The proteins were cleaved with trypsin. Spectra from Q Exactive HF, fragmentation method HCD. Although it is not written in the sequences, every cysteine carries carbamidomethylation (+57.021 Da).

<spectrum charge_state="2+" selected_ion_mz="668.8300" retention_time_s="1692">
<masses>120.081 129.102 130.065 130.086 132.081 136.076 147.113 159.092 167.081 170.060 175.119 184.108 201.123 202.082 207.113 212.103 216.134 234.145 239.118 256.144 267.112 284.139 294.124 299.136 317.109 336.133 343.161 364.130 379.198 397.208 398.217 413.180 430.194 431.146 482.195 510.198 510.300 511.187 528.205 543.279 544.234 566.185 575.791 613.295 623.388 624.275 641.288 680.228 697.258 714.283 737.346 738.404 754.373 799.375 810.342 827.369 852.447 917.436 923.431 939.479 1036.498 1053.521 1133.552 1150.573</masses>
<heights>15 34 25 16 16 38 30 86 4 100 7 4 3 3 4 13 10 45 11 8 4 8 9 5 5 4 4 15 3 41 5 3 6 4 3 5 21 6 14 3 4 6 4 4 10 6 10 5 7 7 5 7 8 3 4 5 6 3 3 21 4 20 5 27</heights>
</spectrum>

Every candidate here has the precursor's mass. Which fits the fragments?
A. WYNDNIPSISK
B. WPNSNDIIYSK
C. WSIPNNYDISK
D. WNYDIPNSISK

Final answer: B, WPNSNDIIYSK. Matched b and y ion counts: 4 for A, 12 for B, 4 for C and 4 for D.

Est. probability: 0.99
Peaks accounted for: y1-H2O (129.10), y1-NH3 (130.09), immonium Y (136.08), y1 (147.11), immonium W (159.09), int. PN-CO (184.11), int. NS (202.08), int. PN (212.10), y2-H2O (216.13), y2 (234.15), a2 (256.14), b2 (284.14), int. PNS (299.14), int. SND (317.11), int. NDI (343.16), y3-H2O (379.20), y3 (397.21), int. PNSN (413.18), int. SNDI (430.19), int. PNSND (528.21), y10++ (575.79), int. PNSNDI (641.29), b6-NH3 (697.26), b6 (714.28), y6 (738.40), a7 (799.38), b7-NH3 (810.34), b7 (827.37), y7 (852.45), b8-NH3 (923.43), y8 (939.48), y9-NH3 (1036.50), y9 (1053.52), y10-NH3 (1133.55), y10 (1150.57)